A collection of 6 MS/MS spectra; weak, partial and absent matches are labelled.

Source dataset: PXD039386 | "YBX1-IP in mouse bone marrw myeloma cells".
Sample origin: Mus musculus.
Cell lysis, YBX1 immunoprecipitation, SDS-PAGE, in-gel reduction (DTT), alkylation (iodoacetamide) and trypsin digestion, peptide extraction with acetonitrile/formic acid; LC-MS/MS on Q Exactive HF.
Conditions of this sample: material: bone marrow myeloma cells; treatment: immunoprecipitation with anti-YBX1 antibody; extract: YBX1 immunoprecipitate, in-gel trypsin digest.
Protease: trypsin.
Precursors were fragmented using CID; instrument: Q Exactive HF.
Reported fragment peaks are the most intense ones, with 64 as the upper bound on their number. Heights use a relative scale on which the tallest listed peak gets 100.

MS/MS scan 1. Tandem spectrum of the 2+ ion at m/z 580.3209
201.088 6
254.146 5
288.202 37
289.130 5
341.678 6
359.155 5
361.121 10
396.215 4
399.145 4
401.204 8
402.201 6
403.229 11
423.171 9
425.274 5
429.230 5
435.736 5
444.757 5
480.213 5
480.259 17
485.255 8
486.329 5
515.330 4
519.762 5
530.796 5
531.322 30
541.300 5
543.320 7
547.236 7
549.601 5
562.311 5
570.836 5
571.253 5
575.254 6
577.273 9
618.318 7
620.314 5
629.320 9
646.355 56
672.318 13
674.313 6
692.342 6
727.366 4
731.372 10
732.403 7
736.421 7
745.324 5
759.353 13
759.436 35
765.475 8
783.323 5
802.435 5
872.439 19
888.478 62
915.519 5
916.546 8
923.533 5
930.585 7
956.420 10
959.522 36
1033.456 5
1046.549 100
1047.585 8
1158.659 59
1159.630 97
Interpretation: LSAELDKDLR
Estimated probability: 99%
Modifications: none
Error: +2.4 ppm
Backbone bonds with an ion: 8 of 9
Ion assignments:
  288.20 y2
  403.23 y3
  531.32 y4
  646.36 y5
  759.44 y6
  888.48 y7
  959.52 y8
  480.26 y8^2+
  1046.55 y9
  401.20 b4
  629.32 b6
  872.44 b8
  435.74 y7-H2O^2+
  254.15 b3-H2O
  1159.63 precursor
  201.09 int(AE)
  359.16 int(DKD)

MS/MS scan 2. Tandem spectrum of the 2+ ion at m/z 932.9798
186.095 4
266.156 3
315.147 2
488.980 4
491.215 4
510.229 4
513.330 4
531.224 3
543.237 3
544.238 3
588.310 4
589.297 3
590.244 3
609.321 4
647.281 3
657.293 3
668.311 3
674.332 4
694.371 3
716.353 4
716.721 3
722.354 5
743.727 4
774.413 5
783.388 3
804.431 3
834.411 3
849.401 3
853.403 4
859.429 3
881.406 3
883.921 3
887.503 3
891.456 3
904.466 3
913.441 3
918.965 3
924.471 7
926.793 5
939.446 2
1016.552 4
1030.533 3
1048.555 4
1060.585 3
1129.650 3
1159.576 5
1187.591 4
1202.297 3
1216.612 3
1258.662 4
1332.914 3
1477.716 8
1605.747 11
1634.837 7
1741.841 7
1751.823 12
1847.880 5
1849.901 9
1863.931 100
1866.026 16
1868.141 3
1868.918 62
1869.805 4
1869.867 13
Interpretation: TEKDDFIELC[Carbamidomethyl]TPGVIK
Estimated probability: 90%
Modifications: carbamidomethylation on C10
Error: +8.7 ppm
Backbone bonds with an ion: 7 of 15
Ion assignments:
  513.33 y5
  774.41 y7
  887.50 y8
  1016.55 y9
  1129.65 y10
  1634.84 y14
  849.40 b7
  1605.75 b14
  1258.66 y11-H2O
  924.47 precursor-NH3^2+

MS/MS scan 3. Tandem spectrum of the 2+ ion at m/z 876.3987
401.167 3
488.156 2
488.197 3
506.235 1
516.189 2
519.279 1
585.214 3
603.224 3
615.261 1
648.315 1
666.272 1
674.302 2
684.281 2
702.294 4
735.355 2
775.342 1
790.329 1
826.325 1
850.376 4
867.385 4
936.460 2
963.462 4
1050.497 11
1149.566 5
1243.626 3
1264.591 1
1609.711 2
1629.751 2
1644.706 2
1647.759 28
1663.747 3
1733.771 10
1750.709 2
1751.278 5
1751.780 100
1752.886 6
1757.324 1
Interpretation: SPTDSDVSLDSEDSGLK
Estimated probability: 99%
Modifications: none
Error: +4.8 ppm
Backbone bonds with an ion: 9 of 16
Ion assignments:
  519.28 y5
  648.32 y6
  735.36 y7
  850.38 y8
  963.46 y9
  1050.50 y10
  1149.57 y11
  1264.59 y12
  401.17 b4
  488.20 b5
  603.22 b6
  702.29 b7
  775.34 y15-H2O^2+
  585.21 b6-H2O
  684.28 b7-H2O
  674.30 a7
  867.39 precursor-H2O^2+
  1751.78 precursor
  615.26 int(PTDSDV)

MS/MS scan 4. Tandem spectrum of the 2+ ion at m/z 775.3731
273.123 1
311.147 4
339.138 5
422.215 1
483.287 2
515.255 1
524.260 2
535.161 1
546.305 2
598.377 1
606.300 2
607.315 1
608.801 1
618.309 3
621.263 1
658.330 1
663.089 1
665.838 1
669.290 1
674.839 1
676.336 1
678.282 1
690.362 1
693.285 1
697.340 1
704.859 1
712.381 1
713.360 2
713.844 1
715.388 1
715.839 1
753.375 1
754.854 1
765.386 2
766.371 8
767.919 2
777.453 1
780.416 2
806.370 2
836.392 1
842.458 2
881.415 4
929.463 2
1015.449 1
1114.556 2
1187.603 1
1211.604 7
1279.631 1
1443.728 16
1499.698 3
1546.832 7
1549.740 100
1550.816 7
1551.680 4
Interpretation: GGSHPNAGPLATEADR
Estimated probability: 90%
Modifications: none
Error: +2.3 ppm
Backbone bonds with an ion: 5 of 15
Ion assignments:
  929.46 y9
  1114.56 y11
  1211.60 y12
  606.30 y12^2+
  674.84 y13^2+
  339.14 b4
  621.26 b7
  678.28 b8
  273.12 y2-NH3
  665.84 y13-H2O^2+
  311.15 a4
  766.37 precursor-H2O^2+

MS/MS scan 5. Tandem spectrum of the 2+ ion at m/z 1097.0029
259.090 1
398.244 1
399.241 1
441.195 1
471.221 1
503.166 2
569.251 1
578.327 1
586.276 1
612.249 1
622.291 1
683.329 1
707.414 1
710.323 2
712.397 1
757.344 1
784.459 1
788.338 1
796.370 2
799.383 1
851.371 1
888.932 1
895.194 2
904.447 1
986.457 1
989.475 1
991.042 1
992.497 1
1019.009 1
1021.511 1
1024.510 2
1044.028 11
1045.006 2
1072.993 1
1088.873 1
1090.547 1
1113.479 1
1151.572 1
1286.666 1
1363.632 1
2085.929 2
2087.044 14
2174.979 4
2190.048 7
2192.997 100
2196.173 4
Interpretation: VGTMSYALQAEMNHFHSNR
Estimated probability: 60%
Alternatives: anything else - 40%
Ion assignments:
  710.32 b7
  2193.00 precursor

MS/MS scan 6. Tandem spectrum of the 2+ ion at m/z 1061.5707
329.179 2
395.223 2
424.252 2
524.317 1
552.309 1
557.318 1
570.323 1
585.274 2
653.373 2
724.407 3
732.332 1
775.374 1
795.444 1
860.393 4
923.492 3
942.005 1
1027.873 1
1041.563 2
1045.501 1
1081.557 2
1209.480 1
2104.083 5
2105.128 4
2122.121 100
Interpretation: LQSIQETLQGTQAALQQHK
Estimated probability: 90%
Modifications: none
Error: +4.2 ppm
Backbone bonds with an ion: 7 of 18
Ion assignments:
  653.37 y5
  724.41 y6
  795.44 y7
  923.49 y8
  1081.56 y10
  329.18 b3
  570.32 b5
  1041.56 b9
  424.25 b4-H2O
  552.31 b5-H2O
  2122.12 precursor